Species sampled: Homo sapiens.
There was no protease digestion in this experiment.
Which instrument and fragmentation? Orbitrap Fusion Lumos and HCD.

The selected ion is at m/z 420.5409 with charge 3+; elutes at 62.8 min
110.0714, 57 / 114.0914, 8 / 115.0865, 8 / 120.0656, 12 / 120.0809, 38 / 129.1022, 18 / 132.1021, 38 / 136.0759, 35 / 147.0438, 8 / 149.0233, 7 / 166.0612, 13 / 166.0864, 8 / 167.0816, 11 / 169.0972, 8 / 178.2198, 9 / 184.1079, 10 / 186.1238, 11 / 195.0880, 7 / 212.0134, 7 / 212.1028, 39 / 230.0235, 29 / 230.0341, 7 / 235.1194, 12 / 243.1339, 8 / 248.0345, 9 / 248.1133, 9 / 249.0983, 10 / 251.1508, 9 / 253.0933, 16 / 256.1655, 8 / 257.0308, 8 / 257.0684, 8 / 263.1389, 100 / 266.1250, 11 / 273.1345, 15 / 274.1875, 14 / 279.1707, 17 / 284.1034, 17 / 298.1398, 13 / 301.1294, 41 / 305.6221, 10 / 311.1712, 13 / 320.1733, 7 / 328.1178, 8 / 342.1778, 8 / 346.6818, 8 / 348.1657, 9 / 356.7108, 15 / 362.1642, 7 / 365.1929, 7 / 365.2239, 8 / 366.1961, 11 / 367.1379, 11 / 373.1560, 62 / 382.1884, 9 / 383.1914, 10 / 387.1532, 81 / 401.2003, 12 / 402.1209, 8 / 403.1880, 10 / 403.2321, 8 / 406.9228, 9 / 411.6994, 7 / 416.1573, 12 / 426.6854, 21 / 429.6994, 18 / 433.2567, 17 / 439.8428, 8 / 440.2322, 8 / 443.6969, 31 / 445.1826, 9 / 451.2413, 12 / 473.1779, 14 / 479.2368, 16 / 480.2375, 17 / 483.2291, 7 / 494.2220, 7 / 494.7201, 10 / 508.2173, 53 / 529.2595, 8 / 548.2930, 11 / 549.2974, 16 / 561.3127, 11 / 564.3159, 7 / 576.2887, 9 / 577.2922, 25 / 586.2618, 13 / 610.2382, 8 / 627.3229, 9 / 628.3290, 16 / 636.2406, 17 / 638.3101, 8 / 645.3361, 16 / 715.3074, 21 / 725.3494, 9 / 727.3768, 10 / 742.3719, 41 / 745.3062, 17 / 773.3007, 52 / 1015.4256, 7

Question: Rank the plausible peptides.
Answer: YHDYGHLELI (confidence 0.99)

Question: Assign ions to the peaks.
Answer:
* 110.0714 = imm(H)
* 114.0914 = y1-H2O
* 132.1021 = y1
* 136.0759 = imm(Y)
* 273.1345 = a2
* 301.1294 = b2
* 387.1532 = b6(2+)
* 416.1573 = b3
* 443.6969 = b7(2+)
* 473.1779 = int. HDYG
* 508.2173 = b8(2+)
* 636.2406 = b5
* 745.3062 = a6
* 773.3007 = b6
* 1015.4256 = b8